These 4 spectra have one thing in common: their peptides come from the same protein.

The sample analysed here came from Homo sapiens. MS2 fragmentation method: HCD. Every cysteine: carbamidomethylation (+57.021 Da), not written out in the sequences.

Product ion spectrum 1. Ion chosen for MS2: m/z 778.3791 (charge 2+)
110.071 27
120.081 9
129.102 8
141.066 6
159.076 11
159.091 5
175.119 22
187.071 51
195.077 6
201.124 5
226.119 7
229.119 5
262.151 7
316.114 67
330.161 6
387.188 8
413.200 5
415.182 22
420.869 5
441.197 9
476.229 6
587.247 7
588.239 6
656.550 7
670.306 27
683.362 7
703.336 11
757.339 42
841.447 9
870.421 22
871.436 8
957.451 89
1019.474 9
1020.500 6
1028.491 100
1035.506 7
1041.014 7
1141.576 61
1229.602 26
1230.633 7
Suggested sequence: GEEVLASLSGHWDR
Posterior probability: 99%
Not ruled out: nothing close
Assigned peaks: 110.071 (imm. H), 159.076 (a2), 159.091 (imm. W), 175.119 (y1), 187.071 (b2), 201.124 (int. SL), 229.119 (int. EV), 316.114 (b3), 387.188 (a4), 415.182 (b4), 476.229 (y3), 670.306 (y5), 757.339 (y6), 870.421 (y7), 957.451 (y8), 1028.491 (y9), 1141.576 (y10)

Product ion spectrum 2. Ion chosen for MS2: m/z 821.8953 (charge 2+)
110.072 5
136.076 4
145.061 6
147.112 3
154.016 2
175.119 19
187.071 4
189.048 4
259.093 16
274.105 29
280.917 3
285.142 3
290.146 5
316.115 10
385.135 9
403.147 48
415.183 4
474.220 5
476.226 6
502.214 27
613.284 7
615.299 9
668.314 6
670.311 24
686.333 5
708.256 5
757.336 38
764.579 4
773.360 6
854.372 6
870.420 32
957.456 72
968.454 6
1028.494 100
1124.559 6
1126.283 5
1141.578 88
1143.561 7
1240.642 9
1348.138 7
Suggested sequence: SGEEVLASLSGHWDR
Posterior probability: 99%
Not ruled out: nothing close
Assigned peaks: 110.072 (imm. H), 145.061 (b2), 175.119 (y1), 187.071 (int. GE), 259.093 (int. EE), 274.105 (b3), 290.146 (y2), 316.115 (int. GEE), 385.135 (b4-H2O), 403.147 (b4), 415.183 (int. GEEV), 474.220 (a5), 476.226 (y3), 502.214 (b5), 613.284 (y4), 615.299 (b6), 670.311 (y5), 686.333 (b7), 757.336 (y6), 870.420 (y7), 957.456 (y8), 1028.494 (y9), 1124.559 (y10-NH3), 1141.578 (y10), 1240.642 (y11)

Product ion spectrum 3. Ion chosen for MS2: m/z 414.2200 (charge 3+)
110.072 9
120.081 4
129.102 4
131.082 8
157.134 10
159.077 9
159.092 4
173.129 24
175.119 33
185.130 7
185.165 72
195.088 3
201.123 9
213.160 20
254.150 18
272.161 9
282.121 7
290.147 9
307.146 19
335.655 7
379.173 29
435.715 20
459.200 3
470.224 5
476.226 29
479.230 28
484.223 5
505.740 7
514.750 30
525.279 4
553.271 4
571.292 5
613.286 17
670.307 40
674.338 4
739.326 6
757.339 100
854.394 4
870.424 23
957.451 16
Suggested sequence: VLASLSGHWDR
Posterior probability: 99%
Not ruled out: nothing close
Assigned peaks: 110.072 (imm. H), 131.082 (int. AS-CO), 157.134 (int. LA-CO), 159.077 (int. AS), 159.092 (imm. W), 173.129 (int. SL-CO), 175.119 (y1), 185.130 (int. LA), 185.165 (a2), 195.088 (int. GH), 201.123 (int. SL), 213.160 (b2), 254.150 (int. LAS-H2O), 272.161 (int. LAS), 282.121 (int. SGH), 290.147 (y2), 307.146 (y4++), 335.655 (y5++), 379.173 (y6++), 435.715 (y7++), 459.200 (y3-NH3), 470.224 (y8-H2O++), 476.226 (y3), 479.230 (y8++), 505.740 (y9-H2O++), 514.750 (y9++), 571.292 (y10++), 613.286 (y4), 670.307 (y5), 739.326 (y6-H2O), 757.339 (y6), 870.424 (y7), 957.451 (y8)

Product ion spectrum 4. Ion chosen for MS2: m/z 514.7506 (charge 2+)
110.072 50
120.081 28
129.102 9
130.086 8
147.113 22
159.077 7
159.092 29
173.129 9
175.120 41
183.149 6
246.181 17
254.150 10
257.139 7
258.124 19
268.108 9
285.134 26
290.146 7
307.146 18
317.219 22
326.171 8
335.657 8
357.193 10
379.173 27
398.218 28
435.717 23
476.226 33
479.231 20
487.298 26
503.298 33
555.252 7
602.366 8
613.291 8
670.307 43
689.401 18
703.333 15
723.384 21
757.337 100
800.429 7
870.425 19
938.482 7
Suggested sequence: ASLSGHWDR
Posterior probability: 99%
Not ruled out: nothing close
Assigned peaks: 110.072 (imm. H), 159.077 (b2), 159.092 (imm. W), 175.120 (y1), 254.150 (b3-H2O), 290.146 (y2), 307.146 (y4++), 335.657 (y5++), 379.173 (y6++), 435.717 (y7++), 476.226 (y3), 479.231 (y8++), 613.291 (y4), 670.307 (y5), 757.337 (y6), 870.425 (y7)

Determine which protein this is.
Oxysterol-binding protein-related protein 5 (OSBPL5, Q9H0X9).

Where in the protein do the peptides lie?
SGEEVLASLSGHWDR (591-605), GEEVLASLSGHWDR (592-605), VLASLSGHWDR (595-605), ASLSGHWDR (597-605).

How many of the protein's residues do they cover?
Coverage = 15/879 residues = 2%.